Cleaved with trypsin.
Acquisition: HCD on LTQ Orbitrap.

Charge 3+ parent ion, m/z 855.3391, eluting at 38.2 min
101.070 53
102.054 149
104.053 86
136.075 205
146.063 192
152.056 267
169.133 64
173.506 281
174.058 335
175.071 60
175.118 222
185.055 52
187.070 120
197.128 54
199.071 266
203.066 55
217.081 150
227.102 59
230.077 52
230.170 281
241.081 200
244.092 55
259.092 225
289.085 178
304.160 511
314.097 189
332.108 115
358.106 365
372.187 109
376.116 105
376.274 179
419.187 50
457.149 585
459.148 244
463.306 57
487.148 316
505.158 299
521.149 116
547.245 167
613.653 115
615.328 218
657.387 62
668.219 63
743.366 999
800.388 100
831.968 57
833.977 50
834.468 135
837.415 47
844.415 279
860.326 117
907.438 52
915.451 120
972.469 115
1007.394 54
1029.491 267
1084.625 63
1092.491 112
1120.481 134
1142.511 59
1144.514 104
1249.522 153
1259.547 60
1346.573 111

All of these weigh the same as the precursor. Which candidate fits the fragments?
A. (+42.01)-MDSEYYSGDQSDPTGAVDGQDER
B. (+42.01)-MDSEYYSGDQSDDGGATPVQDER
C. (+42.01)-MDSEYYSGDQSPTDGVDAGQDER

Answer B: (+42.01)-MDSEYYSGDQSDDGGATPVQDER. b and y ion matches: 12 for A, 18 for B and 11 for C.

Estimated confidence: 0.99
What each peak is: 101.070 imm Q | 102.054 imm E | 104.053 imm M | 136.075 imm Y | 146.063 a(1) | 169.133 int. PV-CO | 174.058 b(1) | 175.071 int. DS-CO | 175.118 y(1) | 185.055 int. DS-H2O | 197.128 int. PV | 199.071 int. SE-H2O | 203.066 int. DS | 217.081 int. SE | 230.077 int. DGG | 244.092 int. DQ | 289.085 b(2) | 304.160 y(2) | 314.097 int. DSE-H2O | 332.108 int. DSE | 358.106 b(3)-H2O | 372.187 y(6)++ | 376.116 b(3) | 419.187 y(3) | 487.148 b(4)-H2O | 505.158 b(4) | 547.245 y(4) | 668.219 b(5) | 743.366 y(6) | 844.415 y(7) | 915.451 y(8) | 972.469 y(9) | 1029.491 y(10) | 1144.514 y(11) | 1259.547 y(12) | 1346.573 y(13)